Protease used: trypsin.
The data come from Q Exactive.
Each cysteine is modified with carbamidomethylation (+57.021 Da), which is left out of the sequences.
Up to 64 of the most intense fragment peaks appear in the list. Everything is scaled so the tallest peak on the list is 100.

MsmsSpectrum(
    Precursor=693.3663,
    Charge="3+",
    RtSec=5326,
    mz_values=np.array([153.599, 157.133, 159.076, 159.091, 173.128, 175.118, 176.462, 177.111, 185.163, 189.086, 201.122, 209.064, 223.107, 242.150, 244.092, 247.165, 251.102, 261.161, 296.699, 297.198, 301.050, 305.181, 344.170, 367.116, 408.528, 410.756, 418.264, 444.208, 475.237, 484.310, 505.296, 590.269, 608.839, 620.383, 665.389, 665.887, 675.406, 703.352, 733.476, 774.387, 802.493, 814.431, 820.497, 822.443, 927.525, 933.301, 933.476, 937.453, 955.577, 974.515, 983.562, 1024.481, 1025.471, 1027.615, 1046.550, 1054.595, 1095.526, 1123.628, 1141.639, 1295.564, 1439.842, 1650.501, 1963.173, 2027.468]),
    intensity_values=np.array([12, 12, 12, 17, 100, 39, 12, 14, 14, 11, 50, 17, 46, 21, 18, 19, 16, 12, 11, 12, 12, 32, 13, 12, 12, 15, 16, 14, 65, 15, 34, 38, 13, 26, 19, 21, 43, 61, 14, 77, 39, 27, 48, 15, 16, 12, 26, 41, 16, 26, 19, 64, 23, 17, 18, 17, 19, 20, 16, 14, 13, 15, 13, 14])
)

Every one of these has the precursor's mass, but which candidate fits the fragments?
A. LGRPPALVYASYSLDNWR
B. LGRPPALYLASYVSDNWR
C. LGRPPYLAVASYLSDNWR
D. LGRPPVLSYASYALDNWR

It's D: LGRPPVLSYASYALDNWR. The number of matched b and y ions is 5 for A, 4 for B, 4 for C and 16 for D.

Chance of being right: 0.99
Identified fragments:
175.118 → y1
475.237 → y3
590.269 → y4
703.352 → y5
774.387 → y6
937.453 → y7
1024.481 → y8
1095.526 → y9
261.161 → b5(2+)
620.383 → b6
733.476 → b7
820.497 → b8
410.756 → b8(2+)
983.562 → b9
1054.595 → b10
1141.639 → b11
344.170 → y2-NH3
802.493 → b8-H2O
1123.628 → b11-H2O
159.076 → int(AS)
223.107 → int(SY-CO)
251.102 → int(SY)
159.091 → W immonium
Probably mixed in: SLNEIKEILSEM[Oxidation]GLSLGTK/3 at m/z 693.37, with b2 201.122, y3 305.181, y4 418.264, b4 444.208, y5 505.296, y7 675.406, b7 814.431